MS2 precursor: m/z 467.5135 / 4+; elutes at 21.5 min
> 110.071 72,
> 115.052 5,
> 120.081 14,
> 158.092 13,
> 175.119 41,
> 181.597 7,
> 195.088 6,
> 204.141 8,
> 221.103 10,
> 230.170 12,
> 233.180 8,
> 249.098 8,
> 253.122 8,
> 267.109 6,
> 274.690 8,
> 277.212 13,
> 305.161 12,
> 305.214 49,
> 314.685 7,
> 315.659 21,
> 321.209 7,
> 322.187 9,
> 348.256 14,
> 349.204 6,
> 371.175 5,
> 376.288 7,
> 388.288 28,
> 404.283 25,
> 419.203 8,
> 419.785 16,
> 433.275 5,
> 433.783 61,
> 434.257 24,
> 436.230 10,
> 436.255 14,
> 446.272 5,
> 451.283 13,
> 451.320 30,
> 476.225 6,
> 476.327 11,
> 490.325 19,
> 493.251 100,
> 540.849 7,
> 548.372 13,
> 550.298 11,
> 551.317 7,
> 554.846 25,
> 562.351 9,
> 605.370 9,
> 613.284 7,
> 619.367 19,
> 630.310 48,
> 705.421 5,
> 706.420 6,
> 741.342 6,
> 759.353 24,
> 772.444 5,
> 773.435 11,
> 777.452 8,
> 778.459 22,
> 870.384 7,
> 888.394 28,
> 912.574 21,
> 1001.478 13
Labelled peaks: y1 +R 175.119; y2 +F 322.187; y3 +N 436.230; y4 +G 493.251; y5 +H 630.310; y5++ 315.659; y6 +E 759.353; y7 +E 888.394; y8 +I 1001.478; b1 +[TMTpro]-E 434.257; b2++ +K[TMTpro] 433.783; b3++ +I 490.325; b4++ +E 554.846; b5++ +E 619.367; b8++ +HGN 773.435; y1-NH3 158.092; y2-NH3 305.161; y3-NH3 419.203; y4-NH3 476.225; y5-NH3 613.284; y6-H2O 741.342; y6-H2O++ 371.175; y7-H2O 870.384; int HG 195.088; int EH-H2O 249.098; int EH 267.109; imm H 110.071; imm F 120.081; tag ion 305.214
Top candidate: [TMTpro]-EK[TMTpro]IEEHGNFR
Confidence: near certain, 99%
Other contenders: none
PTMs: a TMTpro tag on the N-terminus and a TMTpro tag on K2
Chemical formula: C70[13C]14H133N19[15N]4O24
Precursor error: +0.2 ppm
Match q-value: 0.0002
Measured neutral mass: 1866.025 Da
Residues whose order the peaks leave open: none

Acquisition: The origin of the sample is Mus musculus. Recorded for this sample: material: liver; mixed channels: liver from 8 mouse strains (129S1/SvImJ, A/J, C57BL/6J, CAST/EiJ, NOD/ShiLtJ, NZO/HlLtJ, PWK/PhJ, WSB/EiJ). Proteolytic enzyme: trypsin. The peptide ions were fragmented by HCD; the mass spectrometer was Orbitrap Eclipse.